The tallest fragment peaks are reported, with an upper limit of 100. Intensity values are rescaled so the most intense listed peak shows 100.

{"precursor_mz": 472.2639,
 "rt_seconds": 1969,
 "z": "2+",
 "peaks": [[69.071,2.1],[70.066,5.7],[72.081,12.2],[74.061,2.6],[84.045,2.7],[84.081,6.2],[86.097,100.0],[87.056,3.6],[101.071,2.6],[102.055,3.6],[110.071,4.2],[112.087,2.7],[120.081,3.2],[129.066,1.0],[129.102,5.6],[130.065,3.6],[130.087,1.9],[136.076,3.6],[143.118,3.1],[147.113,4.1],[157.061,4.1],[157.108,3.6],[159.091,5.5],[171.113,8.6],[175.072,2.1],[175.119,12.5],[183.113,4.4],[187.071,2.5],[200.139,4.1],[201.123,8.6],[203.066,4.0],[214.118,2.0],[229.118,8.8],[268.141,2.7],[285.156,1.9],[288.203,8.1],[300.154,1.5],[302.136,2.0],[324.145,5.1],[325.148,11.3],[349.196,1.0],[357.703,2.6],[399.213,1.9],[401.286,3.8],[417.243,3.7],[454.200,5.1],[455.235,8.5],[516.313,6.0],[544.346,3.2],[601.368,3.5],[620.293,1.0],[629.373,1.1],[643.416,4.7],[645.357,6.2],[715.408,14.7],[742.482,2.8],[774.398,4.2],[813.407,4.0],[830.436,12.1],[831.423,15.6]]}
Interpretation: IDNEALLR
Assignment confidence: 99%
Other contenders: -
Formula: C40H70N12O14
Precursor error: -0.2 ppm
Intensity explained: 53%
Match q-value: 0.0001
Taxon: Saccharomyces cerevisiae
Measured neutral mass: 942.513 Da
Peak assignments: 175.119 (y(1)+ +R), 288.203 (y(2)+ +L), 401.286 (y(3)+ +L), 601.368 (y(5)+ +EA), 715.408 (y(6)+ +N), 830.436 (y(7)+ +D), 229.118 (b(2)+ +ID), 157.108 (y(1)-H2O+), 813.407 (y(7)-NH3+), 325.148 (b(3)-H2O+), 201.123 (a(2)+), 84.045 (Imm-E-H2O), 86.097 (Imm-L/I), 87.056 (Imm-N), 102.055 (Imm-E), 112.087 (Imm-R-NH3)

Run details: Origin (species): Saccharomyces cerevisiae. The sample: strain: BY4741; material: cells; genotype: ARD1-protein A tagged; treatment: bait Ard1p (NatA); extract: IgG affinity purification of translating ribosomes (sel-TRAP). For digestion, trypsin was used. Instrument = Q Exactive; fragmentation = HCD.